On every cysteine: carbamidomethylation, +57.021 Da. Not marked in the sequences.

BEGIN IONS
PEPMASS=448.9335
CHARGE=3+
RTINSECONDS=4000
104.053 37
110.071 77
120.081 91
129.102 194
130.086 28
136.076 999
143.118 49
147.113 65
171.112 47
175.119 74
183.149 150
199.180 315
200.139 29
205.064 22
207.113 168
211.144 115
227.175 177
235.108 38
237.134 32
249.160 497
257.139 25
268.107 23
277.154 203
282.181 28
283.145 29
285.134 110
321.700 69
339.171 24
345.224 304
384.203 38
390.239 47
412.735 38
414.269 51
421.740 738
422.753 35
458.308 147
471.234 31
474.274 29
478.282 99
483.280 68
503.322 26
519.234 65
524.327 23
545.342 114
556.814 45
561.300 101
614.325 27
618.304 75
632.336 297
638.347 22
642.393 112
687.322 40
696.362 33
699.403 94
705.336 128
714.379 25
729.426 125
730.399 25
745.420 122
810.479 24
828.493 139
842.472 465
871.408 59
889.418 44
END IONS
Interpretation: YLIIPLAGGKGDK
Match confidence: 0.99
Formula: C63H105N15O17 | Bond coverage: 7 of 12 | Order not fixed by the main ion series: Y1-L2, G8-D12
Ion assignments: y1 = 147.113; y6 = 561.300; y7 = 632.336; y8 = 745.420; y9 = 842.472; y9++ = 421.740; y10++ = 478.282; b2 = 277.154; b3 = 390.239; b4 = 503.322; y1-H2O = 129.102; y1-NH3 = 130.086; y7-H2O = 614.325; y9-H2O++ = 412.735; a2 = 249.160; int IP-CO = 183.149; int LI-CO = 199.180; int IP = 211.144; int LI = 227.175; int PLA = 282.181; Imm-Y = 136.076
Looks chimeric with: AYFHVSPSIGIR/3 at m/z 449.58, with y1 = 175.119; b2 = 235.108; y3 = 345.224; y4 = 458.308; b4 = 519.234; y5 = 545.342; b5 = 618.304; y6 = 642.393; b6 = 705.336; y7 = 729.426; y8 = 828.493; b8 = 889.418

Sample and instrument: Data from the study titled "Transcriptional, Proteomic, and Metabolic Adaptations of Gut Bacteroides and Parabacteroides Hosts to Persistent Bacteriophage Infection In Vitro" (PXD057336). Protein cleavage by trypsin. Mass spectrometer: Orbitrap Exploris 480. Fragmentation method: HCD.